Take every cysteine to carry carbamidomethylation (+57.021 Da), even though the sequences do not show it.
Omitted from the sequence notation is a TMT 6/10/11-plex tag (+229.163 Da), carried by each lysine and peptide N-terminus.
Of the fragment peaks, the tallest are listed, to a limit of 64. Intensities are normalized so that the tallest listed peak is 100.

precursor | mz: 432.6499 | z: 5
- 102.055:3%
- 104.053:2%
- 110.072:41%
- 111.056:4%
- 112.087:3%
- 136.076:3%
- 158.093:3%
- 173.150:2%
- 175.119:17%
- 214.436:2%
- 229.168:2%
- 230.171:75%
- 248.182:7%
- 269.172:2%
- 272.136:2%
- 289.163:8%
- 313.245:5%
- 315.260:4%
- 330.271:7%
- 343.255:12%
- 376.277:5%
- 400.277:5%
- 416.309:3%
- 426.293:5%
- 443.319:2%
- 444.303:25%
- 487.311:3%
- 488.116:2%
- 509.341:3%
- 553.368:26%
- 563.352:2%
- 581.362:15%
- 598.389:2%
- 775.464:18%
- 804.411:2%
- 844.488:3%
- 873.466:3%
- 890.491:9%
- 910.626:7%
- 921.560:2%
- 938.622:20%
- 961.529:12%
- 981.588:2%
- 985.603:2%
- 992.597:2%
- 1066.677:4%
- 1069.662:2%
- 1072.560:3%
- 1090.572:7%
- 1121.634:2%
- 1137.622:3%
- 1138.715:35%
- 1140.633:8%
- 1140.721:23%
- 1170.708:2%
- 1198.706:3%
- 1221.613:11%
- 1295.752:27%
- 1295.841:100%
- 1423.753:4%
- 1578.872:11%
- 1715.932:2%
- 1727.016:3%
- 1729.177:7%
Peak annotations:
* 175.12 = y1 +R
* 289.16 = y2 +N
* 775.46 = y4 +KE
* 890.49 = y5 +N[Deamidated]
* 961.53 = y6 +A
* 1090.57 = y7 +E
* 1221.61 = y8 +M
* 1578.87 = y9 +K
* 1715.93 = y10 +H
* 343.26 = b1 +L
* 444.30 = b2 +T
* 581.36 = b3 +H
* 938.62 = b4 +K
* 1069.66 = b5 +M
* 1198.71 = b6 +E
* 158.09 = y1-NH3
* 272.14 = y2-NH3
* 873.47 = y5-NH3
* 1072.56 = y7-H2O
* 426.29 = b2-H2O
* 563.35 = b3-H2O
* 315.26 = a1
* 416.31 = a2
* 553.37 = a3
* 910.63 = a4
* 1170.71 = a6
* 487.31 = internal KE
* 102.06 = immonium E
* 104.05 = immonium M
* 110.07 = immonium H
* 112.09 = immonium R-NH3
* 230.17 = intact tag
Sequence: LTHKMEAN[Deamidated]KENR (almost certain)
Modified residues: deamidation on N8 | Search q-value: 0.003 | Measured neutral mass: 2158.213 Da

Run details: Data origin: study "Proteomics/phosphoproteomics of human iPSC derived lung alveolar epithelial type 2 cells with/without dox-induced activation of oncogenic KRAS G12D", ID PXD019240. Derived from Homo sapiens. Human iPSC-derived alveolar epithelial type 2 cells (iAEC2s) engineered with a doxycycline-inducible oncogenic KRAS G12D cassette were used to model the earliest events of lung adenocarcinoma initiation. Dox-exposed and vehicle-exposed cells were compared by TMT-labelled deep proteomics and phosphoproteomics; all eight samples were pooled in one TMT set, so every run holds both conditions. The sample: strain: iPSC line with NKX2-1 GFP and SFTPC tdTomato reporters; material: iPSC-derived alveolar epithelial type 2 cells; genotype: doxycycline-inducible KRAS G12D in AAVS1; extract: whole proteome; tmt mix: doxycycline vs vehicle. The enzyme used for digestion was trypsin. Acquired on Q Exactive HF-X. The software merged each recognised isotope cluster into one peak at charge 1.